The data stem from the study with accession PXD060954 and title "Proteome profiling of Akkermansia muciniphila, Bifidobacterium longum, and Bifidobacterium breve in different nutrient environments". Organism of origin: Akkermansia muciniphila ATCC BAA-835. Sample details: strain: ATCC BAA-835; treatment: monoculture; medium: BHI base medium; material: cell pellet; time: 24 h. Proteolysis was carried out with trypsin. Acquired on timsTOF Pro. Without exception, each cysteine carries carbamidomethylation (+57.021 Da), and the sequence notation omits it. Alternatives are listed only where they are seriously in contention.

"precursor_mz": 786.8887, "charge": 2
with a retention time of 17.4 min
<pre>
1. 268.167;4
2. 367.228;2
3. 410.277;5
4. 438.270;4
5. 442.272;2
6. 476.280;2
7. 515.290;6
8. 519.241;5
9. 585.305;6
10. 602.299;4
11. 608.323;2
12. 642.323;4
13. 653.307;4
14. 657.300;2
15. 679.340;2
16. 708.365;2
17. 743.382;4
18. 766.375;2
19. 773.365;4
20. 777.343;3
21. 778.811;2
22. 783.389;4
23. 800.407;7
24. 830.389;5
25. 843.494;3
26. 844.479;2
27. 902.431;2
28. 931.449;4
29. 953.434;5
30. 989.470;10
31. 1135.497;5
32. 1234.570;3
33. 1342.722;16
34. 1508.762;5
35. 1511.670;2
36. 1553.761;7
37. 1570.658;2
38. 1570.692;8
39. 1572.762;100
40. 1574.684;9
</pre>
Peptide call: GPIAVM[Oxidation]GMGPMGPVSR
Reliability: 99%
Also possible: nothing close
Molecular formula: C66H113N19O19S3 | Calculated mass: 1571.7622 Da | Precursor mass error: +0.4 ppm | Explained intensity: 63% | Bonds covered: 8 of 15 | From protein: 3-dehydroquinate dehydratase (Amuc_1495, B2UL44) | Location: 178-193 | Species: Akkermansia muciniphila | Neutral mass: 1571.763 Da | Order not shown by the fragments: G1-I3, P10-M11, G12-R16
Ions assigned:
y5+: 515.29
y7+: 743.38
y8+: 800.41
y9+: 931.45
y11+: 1135.50
y12+: 1234.57
y13++: 653.31
b3+: 268.17
b5+: 438.27
b6+: 585.31
b7+: 642.32
b8+: 773.37
b9+: 830.39
y8-NH3+: 783.39
a5+: 410.28
precursor+: 1572.76